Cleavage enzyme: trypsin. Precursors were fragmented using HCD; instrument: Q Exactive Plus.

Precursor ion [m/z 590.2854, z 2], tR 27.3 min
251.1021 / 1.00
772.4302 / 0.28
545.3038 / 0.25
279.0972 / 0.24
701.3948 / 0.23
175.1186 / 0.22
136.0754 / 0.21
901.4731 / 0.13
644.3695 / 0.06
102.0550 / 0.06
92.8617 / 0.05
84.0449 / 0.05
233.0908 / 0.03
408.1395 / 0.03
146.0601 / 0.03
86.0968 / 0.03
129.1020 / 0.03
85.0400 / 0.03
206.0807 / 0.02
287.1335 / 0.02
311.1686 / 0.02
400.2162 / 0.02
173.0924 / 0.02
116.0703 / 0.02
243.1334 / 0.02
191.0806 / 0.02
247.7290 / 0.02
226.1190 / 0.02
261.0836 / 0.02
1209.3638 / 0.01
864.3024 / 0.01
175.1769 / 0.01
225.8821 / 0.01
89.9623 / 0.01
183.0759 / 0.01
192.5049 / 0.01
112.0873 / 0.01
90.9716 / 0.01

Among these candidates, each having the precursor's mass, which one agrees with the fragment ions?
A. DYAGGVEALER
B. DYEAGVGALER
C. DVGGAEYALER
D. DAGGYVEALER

(B)
How many b and y ions match? 3 for A, 8 for B, 1 for C and 1 for D.

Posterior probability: 99%
Marked peaks: y1 (175.1186), y5 (545.3038), y6 (644.3695), y7 (701.3948), y8 (772.4302), y9 (901.4731), b2 (279.0972), b3 (408.1395), y2-NH3 (287.1335), y3-NH3 (400.2162), b2-H2O (261.0836), a2 (251.1021), internal-LE (243.1334), E-H2O immonium (84.0449), L/I immonium (86.0968), E immonium (102.0550), R-NH3 immonium (112.0873), Y immonium (136.0754)